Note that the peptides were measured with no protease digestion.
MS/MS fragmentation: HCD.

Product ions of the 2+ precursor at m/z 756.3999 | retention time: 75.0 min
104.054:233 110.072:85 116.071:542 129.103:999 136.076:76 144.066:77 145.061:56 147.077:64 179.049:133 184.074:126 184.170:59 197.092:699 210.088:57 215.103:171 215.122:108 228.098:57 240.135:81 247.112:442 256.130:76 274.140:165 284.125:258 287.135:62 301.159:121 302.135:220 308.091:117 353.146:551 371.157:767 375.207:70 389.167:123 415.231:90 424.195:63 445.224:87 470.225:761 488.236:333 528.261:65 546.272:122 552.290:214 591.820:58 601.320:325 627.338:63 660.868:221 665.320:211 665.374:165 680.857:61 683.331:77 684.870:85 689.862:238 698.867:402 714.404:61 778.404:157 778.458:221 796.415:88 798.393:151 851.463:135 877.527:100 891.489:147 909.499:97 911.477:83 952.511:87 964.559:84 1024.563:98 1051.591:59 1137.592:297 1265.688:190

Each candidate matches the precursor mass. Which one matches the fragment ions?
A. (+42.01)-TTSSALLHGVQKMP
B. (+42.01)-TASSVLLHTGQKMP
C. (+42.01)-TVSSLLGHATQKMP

Final answer: B, (+42.01)-TASSVLLHTGQKMP. b and y ions that find a matching peak: 10 for A, 19 for B and 9 for C.

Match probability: 99%
Peak assignments:
| m/z | ion |
|---|---|
| 116.07 | y1 |
| 247.11 | y2 |
| 375.21 | y3 |
| 798.39 | y7 |
| 911.48 | y8 |
| 1024.56 | y9 |
| 684.87 | y13^2 |
| 144.07 | b1 |
| 215.10 | b2 |
| 302.14 | b3 |
| 389.17 | b4 |
| 488.24 | b5 |
| 601.32 | b6 |
| 714.40 | b7 |
| 851.46 | b8 |
| 952.51 | b9 |
| 1137.59 | b11 |
| 1265.69 | b12 |
| 698.87 | b13^2 |
| 197.09 | b2-H2O |
| 284.13 | b3-H2O |
| 371.16 | b4-H2O |
| 470.23 | b5-H2O |
| 689.86 | b13-H2O^2 |
| 274.14 | a3 |
| 287.14 | TGQ internal |
| 415.23 | TGQK internal |
| 424.20 | HTGQ internal |
| 445.22 | GQKM internal |
| 104.05 | imm(M) |
| 110.07 | imm(H) |